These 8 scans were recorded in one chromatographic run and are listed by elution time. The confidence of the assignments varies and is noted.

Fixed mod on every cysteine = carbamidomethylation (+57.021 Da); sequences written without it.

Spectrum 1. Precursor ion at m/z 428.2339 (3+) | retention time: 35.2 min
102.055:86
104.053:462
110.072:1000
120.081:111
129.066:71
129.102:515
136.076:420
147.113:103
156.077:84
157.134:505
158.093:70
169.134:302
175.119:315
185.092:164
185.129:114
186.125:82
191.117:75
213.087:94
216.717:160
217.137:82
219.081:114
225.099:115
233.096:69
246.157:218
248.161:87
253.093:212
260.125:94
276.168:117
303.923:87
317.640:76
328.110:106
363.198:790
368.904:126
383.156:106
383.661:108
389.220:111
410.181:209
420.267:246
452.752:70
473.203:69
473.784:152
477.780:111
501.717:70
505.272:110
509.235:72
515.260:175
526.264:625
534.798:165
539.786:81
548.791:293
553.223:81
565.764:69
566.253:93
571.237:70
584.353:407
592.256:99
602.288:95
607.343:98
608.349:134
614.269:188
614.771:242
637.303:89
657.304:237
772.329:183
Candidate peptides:
* RILSNPSGPDAR (strong)
Molecular formula: C53H91N19O18
Protein match: Phosphoethanolamine/phosphocholine phosphatase (Phospho1, Q8R2H9)
Fragment assignments: 175.119: y1 | 246.157: y2 | 515.260: y5 | 602.288: y6 | 584.353: b5 | 158.093: y1-NH3 | 452.752: b9-H2O^2

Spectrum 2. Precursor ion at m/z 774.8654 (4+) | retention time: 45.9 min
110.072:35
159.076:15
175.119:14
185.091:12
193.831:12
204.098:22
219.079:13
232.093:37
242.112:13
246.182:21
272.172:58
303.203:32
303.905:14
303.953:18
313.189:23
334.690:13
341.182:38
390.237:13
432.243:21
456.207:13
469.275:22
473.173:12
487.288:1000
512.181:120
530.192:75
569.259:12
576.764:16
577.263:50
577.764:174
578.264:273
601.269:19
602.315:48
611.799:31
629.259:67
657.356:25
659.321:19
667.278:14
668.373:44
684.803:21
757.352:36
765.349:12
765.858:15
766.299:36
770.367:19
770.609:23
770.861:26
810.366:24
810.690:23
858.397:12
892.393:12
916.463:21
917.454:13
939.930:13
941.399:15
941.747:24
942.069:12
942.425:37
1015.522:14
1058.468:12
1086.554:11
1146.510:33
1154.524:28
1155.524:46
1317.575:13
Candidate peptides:
* ERRPGGAGGPPIGDEDEGGEASAEHPAVEPR (weak)
Fragment assignments: 175.119: y1 | 272.172: y2 | 668.373: y6 | 334.690: y6^2 | 1146.510: b24^2 | 810.366: b25^3 | 942.425: b29^3 | 916.463: y8-H2O | 770.367: precursor-H2O^4 | 770.609: precursor-NH3^4 | 110.072: Imm-H | 770.861: precursor-NH3^4 iso1

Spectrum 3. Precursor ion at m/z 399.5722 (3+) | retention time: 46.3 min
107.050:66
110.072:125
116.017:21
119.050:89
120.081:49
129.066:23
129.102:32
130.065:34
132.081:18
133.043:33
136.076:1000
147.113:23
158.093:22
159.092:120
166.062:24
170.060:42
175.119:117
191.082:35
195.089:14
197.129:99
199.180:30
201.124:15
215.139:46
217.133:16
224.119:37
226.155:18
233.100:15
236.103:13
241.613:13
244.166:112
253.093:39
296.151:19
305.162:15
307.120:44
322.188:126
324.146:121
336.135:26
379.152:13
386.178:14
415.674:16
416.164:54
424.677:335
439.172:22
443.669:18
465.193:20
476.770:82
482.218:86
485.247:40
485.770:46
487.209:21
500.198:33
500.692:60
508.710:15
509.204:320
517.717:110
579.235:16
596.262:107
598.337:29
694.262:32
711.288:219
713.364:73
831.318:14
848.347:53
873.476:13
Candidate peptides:
* IIPGAAEKIER (strong)
Molecular formula: C53H93N15O16
Protein match: Septin-2 (Septin2, P42208)
Fragment assignments: 175.119: y1 | 873.476: y8 | 485.770: y9^2 | 158.093: y1-NH3 | 476.770: y9-H2O^2 | 199.180: a2
Probably mixed in: YWHDNCFR, charge 3, m/z 399.84; its peaks: 322.188: y2 | 482.218: y3 | 487.209: b3 | 596.262: y4 | 711.288: y5 | 848.347: y6

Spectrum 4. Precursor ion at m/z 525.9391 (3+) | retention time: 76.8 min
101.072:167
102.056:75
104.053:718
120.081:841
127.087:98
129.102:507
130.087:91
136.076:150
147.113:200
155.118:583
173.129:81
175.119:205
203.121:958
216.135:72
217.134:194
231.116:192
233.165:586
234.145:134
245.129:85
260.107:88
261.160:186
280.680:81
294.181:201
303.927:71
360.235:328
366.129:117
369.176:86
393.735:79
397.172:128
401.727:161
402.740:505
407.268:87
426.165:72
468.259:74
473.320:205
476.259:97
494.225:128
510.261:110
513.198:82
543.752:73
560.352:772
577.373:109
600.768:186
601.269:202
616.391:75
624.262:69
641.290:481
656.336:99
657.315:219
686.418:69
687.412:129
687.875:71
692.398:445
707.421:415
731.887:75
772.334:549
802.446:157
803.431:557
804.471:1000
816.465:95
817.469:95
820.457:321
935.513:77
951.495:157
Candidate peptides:
* KSDYFMPFSIGKR (very strong)
Molecular formula: C73H110N18O19S
Protein match: Cytochrome P450 2C55 (Cyp2c55, Q9D816)
Fragment assignments: 175.119: y1 | 360.235: y3 | 473.320: y4 | 560.352: y5 | 280.680: y5^2 | 707.421: y6 | 804.471: y7 | 402.740: y7^2 | 935.513: y8 | 468.259: y8^2 | 216.135: b2 | 494.225: b4 | 641.290: b5 | 772.334: b6 | 393.735: y7-H2O^2 | 624.262: b5-NH3 | 217.134: int(PF-CO) | 245.129: int(PF) | 366.129: int(SDY) | 426.165: int(DYF) | 513.198: int(SDYF) | 104.053: Imm-M | 120.081: Imm-F | 136.076: Imm-Y

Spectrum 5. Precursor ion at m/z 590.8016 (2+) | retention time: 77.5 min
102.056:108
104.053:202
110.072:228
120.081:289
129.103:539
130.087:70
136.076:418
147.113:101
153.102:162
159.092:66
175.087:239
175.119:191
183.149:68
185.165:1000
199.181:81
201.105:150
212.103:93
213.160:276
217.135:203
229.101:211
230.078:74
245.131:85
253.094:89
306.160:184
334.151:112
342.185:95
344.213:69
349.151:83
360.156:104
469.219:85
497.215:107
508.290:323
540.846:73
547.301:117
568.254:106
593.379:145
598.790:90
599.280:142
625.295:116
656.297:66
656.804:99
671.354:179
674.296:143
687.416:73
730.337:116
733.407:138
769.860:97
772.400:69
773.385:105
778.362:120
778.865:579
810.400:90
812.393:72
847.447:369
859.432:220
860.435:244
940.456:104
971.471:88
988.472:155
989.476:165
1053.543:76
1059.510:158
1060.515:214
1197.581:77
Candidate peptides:
* FWNSVMIQR (very strong)
Molecular formula: C54H81N15O13S
Protein match: Coiled-coil-helix-coiled-coil-helix domain-containing protein 7 (Chchd7, Q8K2Q5)
Fragment assignments: 175.119: y1 | 547.301: y4 | 733.407: y6 | 847.447: y7 | 334.151: b2 | 988.472: b8-H2O | 306.160: a2 | 104.053: Imm-M | 120.081: Imm-F | 159.092: Imm-W | 989.476: b8-H2O iso1
Probably mixed in: LVPFDHAESTYGLYR, charge 3, m/z 589.96; its peaks: 213.160: b2 | 508.290: y4 | 671.354: y5 | 772.400: y6 | 859.432: y7 | 1059.510: y9

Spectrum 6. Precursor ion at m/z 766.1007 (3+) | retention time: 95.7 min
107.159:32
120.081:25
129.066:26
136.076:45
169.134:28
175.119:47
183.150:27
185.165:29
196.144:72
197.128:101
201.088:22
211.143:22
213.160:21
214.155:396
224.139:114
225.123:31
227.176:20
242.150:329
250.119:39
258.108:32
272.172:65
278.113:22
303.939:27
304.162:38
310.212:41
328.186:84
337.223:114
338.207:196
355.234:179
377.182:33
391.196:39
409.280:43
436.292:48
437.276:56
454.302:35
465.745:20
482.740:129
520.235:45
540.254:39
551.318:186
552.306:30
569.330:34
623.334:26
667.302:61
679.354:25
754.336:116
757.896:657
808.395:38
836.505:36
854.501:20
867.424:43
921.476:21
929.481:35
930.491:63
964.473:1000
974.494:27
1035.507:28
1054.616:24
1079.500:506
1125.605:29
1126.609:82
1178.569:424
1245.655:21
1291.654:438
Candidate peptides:
* NYLLVYYPHVVVPPLPEKR (weak)
Fragment assignments: 175.119: y1 | 836.505: y7 | 278.113: b2 | 391.196: b3 | 929.481: b7 | 1245.655: b10-NH3 | 250.119: a2 | 136.076: Imm-Y

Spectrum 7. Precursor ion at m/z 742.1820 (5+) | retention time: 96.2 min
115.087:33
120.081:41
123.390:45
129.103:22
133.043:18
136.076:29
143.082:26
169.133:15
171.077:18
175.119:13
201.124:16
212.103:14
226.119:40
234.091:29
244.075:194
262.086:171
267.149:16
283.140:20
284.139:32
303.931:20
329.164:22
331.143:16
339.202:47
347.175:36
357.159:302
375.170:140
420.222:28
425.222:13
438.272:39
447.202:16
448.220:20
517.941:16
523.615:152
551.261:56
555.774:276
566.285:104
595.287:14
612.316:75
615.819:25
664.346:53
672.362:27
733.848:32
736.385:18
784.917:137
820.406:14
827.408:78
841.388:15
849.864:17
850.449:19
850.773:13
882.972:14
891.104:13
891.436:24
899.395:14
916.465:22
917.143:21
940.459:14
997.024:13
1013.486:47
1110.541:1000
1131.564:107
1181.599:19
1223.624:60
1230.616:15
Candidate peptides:
* AASAFFTYVSLNQEGKPMPVPQLVPETEDEKKR (strong)
Molecular formula: C166H260N42O52S
Protein match: Cytosolic acyl coenzyme A thioester hydrolase (Acot7, Q91V12)
Fragment assignments: 175.119: y1 | 1131.564: y9 | 566.285: y9^2 | 615.819: y10^2 | 672.362: y11^2 | 736.385: y12^2 | 784.917: y13^2 | 523.615: y13^3 | 882.972: y15^2 | 997.024: y17^2 | 917.143: y24^3 | 143.082: b2 | 448.220: b5 | 595.287: b6 | 212.103: b3-H2O | 283.140: b4-H2O | 841.388: b8-H2O | 940.459: b9-H2O | 115.087: a2 | 420.222: a5 | 339.202: int(PQL) | 425.222: int(PMPV) | 438.272: int(VPQL) | 120.081: Imm-F | 136.076: Imm-Y

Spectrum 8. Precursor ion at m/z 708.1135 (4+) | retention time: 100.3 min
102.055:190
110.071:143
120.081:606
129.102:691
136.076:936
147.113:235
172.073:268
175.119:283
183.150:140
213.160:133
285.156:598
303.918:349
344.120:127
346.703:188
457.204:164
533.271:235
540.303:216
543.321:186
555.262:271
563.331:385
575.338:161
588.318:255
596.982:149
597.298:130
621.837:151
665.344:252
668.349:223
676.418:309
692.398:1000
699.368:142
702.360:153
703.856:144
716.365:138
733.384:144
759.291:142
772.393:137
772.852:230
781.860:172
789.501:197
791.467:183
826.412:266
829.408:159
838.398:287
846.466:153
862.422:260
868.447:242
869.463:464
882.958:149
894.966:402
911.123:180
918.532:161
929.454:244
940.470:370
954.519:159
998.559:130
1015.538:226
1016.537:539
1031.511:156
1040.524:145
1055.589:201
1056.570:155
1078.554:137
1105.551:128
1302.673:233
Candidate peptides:
* VKQHQESLDINNPRDFIDCFLIK (strong)
* RNEDEDSPNKLYTLVTYVPVTTFK (very weak)
More than one peptide fits the precursor and some of the fragments.
Molecular formula: C125H197N35O38S
Protein match: unspecific monooxygenase (Cyp2c65, Q148B1)
Fragment assignments under the best match: 147.113: y1 | 826.412: y13^2 | 882.958: y14^2 | 940.470: y15^2 | 1040.524: y17^2 | 533.271: b9^2 | 703.856: b12^2 | 129.102: y1-H2O | 1031.511: y17-H2O^2 | 102.055: Imm-E | 110.071: Imm-H | 120.081: Imm-F

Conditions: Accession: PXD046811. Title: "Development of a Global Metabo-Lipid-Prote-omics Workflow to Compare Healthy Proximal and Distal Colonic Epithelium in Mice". Sample organism: Mus musculus. MTBE/MeOH/NH4Cl extraction; protein pellet lysed in urea, reduced, alkylated, trypsin digested, C18 desalted; nanoLC Q Exactive HF-X, DDA, positive mode. Sample conditions: genotype: wild type; health: healthy. For digestion, trypsin was used. Acquisition: HCD on Q Exactive HF-X.